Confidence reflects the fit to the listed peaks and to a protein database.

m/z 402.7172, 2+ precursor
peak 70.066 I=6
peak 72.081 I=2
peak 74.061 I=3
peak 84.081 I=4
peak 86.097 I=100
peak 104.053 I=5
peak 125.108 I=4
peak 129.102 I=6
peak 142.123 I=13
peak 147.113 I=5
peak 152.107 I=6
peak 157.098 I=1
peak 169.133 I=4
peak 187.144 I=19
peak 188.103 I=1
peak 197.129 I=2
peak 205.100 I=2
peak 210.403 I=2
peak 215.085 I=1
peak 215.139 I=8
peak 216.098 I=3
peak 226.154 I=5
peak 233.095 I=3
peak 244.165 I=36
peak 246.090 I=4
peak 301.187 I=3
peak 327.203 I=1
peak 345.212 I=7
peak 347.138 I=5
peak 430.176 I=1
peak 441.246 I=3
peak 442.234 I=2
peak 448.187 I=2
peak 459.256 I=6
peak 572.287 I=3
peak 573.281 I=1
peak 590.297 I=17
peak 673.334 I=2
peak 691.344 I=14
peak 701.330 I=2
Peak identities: y(1) 147.113, y(2) 244.165, y(3) 345.212, y(4) 459.256, y(5) 590.297, y(6) 691.344, b(2) 215.139, y(1)-H2O 129.102, y(2)-H2O 226.154, y(3)-H2O 327.203, y(4)-H2O 441.246, y(4)-NH3 442.234, y(5)-H2O 572.287, y(6)-H2O 673.334, b(2)-H2O 197.129, a(2) 187.144, internal NT-CO 188.103, internal TM-CO 205.100, internal TM-H2O 215.085, internal NT 216.098, internal TM 233.095, internal MN 246.090, internal TMN 347.138, internal TMNT 448.187, imm. P 70.066, imm. T 74.061, imm. K-NH3 84.081, imm. L/I 86.097, imm. M 104.053
Assignment: LTMNTPK [confident, 99%]
PTMs: none; Molecular formula: C34H61N9O11S; Calculated monoisotopic mass: 803.4211 Da; Mass error: -1.6 ppm; Intensity explained: 88%; Bonds covered: 6 of 6; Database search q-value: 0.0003; Observed mass: 803.420 Da

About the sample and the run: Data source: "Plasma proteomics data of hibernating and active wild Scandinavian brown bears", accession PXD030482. Source species: Ursus arctos arctos. Proteins were proteolysed with trypsin. Fragmentation was carried out by HCD, with Q Exactive HF as the instrument.